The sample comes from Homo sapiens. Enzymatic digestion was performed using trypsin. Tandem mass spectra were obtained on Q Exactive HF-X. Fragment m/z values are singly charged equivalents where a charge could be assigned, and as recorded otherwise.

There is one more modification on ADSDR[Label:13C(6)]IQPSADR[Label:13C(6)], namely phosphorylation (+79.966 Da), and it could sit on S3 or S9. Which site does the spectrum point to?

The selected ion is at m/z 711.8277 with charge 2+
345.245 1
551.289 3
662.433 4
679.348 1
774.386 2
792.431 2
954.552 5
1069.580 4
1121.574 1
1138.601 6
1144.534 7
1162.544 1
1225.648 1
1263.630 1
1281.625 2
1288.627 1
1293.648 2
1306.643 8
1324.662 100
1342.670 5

The modified site is S3, giving ADS[Phospho]DR[Label:13C(6)]IQPSADR[Label:13C(6)]. Placement on S3 fits y5 at 551.289, y8 at 954.552 and y9 at 1069.580; placement on S9 does not.

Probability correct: 0.99
Peak assignments:
| m/z | ion |
|---|---|
| 551.289 | y5 |
| 679.348 | y6 |
| 774.386 | b7-H3PO4 |
| 792.431 | y7 |
| 954.552 | y8 |
| 1069.580 | y9 |
| 1138.601 | y10-H3PO4 |
| 1144.534 | b11-H3PO4 |